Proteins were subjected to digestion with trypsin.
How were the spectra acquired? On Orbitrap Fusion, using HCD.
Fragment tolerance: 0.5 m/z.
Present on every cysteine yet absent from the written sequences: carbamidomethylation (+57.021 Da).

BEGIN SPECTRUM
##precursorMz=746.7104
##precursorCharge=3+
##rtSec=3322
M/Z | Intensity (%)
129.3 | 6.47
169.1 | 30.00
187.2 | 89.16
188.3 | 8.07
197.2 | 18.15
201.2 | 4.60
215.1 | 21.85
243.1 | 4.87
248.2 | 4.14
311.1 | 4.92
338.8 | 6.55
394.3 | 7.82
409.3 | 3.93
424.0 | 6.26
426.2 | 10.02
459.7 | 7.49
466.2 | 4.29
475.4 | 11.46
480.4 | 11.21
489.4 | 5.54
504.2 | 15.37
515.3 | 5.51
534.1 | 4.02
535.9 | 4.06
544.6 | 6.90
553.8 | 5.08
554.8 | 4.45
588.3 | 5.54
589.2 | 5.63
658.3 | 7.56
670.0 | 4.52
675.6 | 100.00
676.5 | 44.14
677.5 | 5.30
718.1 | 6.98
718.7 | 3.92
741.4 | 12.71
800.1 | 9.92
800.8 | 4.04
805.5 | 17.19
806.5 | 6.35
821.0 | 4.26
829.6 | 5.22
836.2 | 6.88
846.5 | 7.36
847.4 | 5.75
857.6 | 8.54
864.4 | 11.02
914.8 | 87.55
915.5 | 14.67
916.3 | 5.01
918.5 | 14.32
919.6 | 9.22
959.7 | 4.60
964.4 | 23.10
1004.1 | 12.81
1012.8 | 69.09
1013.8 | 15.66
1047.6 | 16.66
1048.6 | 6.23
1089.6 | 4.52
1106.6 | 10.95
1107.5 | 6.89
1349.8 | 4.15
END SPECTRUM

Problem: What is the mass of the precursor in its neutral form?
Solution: Evaluating 3 × (m/z − 1.00728) gives 2237.109 Da.

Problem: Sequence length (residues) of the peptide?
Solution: Number of residues: 21.

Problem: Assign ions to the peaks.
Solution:
y2 +TK 248.2
y5 +GAK 504.2
y7^2+ +GD 338.8
y8 +E 805.5
y9 +L 918.5
y9^2+ 459.7
y10 +E 1047.6
y14^2+ 718.7
y15^2+ +Y 800.1
y16^2+ +D 857.6
y17^2+ +N 914.8
y18^2+ +V 964.4
y19^2+ +P 1012.8
b2 +TL 215.1
y7-18 658.3
y10-18^2+ 515.3
b2-18 197.2
a2 187.2
y8 M+1 806.5
y9 M+1 919.6
y10 M+1 1048.6

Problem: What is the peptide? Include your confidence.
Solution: TLPVNDYSSTIELEGDGAKTK - 0.99

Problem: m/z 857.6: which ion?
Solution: It is y16^2+ at m/z 857.6: the last 16 residues (DYSSTIELEGDGAKTK), charge 2+.

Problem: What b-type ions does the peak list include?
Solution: b2.

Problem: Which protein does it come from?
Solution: MxaD family protein (TK0001_4135, A0A2N9ATS0), residues 119 to 139 (not unique: other genes encoding it, 2).